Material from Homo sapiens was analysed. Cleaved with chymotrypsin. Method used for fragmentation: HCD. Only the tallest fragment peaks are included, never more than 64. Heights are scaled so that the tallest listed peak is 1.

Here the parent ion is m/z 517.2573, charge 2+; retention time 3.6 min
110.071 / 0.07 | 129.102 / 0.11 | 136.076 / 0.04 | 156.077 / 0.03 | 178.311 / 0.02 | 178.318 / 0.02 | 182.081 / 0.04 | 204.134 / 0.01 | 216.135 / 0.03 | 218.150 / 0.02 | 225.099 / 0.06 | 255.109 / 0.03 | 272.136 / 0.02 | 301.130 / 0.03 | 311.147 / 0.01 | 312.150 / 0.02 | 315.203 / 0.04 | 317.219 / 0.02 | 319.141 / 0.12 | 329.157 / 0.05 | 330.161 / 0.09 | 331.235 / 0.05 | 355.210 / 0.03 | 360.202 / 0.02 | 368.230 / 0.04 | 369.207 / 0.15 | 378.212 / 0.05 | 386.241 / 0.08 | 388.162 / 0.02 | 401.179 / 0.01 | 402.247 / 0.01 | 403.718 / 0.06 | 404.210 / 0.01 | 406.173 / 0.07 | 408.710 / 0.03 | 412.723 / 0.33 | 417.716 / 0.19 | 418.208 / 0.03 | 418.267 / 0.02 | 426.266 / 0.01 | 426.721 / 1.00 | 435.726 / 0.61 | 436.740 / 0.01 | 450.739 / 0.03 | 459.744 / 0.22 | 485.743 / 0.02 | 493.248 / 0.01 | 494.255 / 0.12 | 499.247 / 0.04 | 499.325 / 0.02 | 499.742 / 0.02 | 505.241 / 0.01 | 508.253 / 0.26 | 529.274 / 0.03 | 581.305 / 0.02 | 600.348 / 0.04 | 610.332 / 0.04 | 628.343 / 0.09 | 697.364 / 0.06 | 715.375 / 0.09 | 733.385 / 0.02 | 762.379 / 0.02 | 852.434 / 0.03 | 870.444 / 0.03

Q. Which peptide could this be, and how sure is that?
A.
1) DREKVSHY (confidence 99%)

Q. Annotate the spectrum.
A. b7++ = 426.721, precursor-H2O++ = 508.253, y7++ = 459.744, b7-H2O++ = 417.716, y2 = 319.141, b6 = 715.375, b5 = 628.343, Imm-H = 110.071, y3 = 406.173, int(SH) = 225.099, b6-H2O = 697.364, Imm-Y = 136.076, a5 = 600.348, int(KVS) = 315.203, y1 = 182.081, b5-H2O = 610.332, b7 = 852.434, y2-H2O = 301.130, b7-NH3++ = 418.208, b4 = 529.274, b2-NH3 = 255.109, y7-H2O++ = 450.739, b2 = 272.136, y6 = 762.379, y3-H2O = 388.162, y4 = 505.241, b3 = 401.179

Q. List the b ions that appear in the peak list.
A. b2, b3, b4, b5, b6 and b7.

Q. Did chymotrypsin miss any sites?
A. Missed cleavages: none.